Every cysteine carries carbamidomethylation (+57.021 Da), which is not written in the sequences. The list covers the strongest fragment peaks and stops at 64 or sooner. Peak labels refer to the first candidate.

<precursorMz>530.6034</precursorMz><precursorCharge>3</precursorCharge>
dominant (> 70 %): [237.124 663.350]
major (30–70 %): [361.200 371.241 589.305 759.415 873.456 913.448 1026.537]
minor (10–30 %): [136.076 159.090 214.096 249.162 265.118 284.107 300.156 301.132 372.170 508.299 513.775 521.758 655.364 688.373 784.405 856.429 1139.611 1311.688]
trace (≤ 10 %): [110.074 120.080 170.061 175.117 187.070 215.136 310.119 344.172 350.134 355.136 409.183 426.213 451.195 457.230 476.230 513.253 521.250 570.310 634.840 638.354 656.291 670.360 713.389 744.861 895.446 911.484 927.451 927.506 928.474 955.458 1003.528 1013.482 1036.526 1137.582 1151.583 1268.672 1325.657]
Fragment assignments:
  175.117 y1 +R
  371.241 y3 +PV
  508.299 y4 +H
  655.364 y5 +F
  784.405 y6 +E
  913.448 y7 +E
  457.230 y7^2
  1026.537 y8 +L
  513.775 y8^2
  1139.611 y9 +I
  570.310 y9^2
  1268.672 y10 +E
  634.840 y10^2
  663.350 y11^2 +G
  265.118 b2 +TY
  638.354 y5-17
  895.446 y7-18
  237.124 a2
  187.070 GE internal
  300.156 GEI internal
  350.134 YGE internal
  120.080 imm(F)
  136.076 imm(Y)
Peptide candidates:
1. TYGEILEEFHPVR	confident, 99%
PTMs: none
Elemental formula: C73H108N18O22
Share of listed intensity explained: 52%
Backbone bonds with an ion: 10 of 12
Organism: Sus scrofa
Observed mass: 1588.788 Da
Residues whose order the peaks leave open: T1-Y2, P11-V12

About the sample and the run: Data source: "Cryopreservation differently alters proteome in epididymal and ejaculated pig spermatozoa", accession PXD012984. Biological source: Sus scrofa domesticus. enzyme=trypsin. Tandem mass spectra were obtained on TripleTOF 5600.